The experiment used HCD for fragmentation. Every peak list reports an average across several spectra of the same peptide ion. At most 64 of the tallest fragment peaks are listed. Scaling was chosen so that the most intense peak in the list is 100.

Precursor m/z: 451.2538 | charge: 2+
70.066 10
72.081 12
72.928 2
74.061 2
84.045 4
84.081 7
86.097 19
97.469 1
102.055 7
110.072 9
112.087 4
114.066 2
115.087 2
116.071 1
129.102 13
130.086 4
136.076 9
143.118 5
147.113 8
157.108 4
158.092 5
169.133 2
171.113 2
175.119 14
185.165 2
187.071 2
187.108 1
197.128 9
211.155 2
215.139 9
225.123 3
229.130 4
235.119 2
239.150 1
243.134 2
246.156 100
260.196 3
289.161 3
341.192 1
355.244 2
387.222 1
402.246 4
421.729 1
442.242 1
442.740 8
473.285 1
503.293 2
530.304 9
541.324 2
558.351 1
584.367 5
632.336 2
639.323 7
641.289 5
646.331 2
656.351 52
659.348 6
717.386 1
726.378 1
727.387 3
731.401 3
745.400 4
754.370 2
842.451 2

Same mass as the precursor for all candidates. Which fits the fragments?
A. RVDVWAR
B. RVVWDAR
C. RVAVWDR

Candidate B.

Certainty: confident
Identified fragments: y1+ +R = 175.119, y2+ +A = 246.156, y5+ +VWD = 646.331, y6+ +V = 745.400, b3+ +RVV = 355.244, b4+ +W = 541.324, b5+ +D = 656.351, b6+ +A = 727.387, y1-H2O+ = 157.108, y1-NH3+ = 158.092, y2-NH3+ = 229.130, b2-NH3+ = 239.150, b5-NH3+ = 639.323, precursor-NH3++ = 442.740, DA internal = 187.071, Imm-V = 72.081, Imm-R-NH3 = 112.087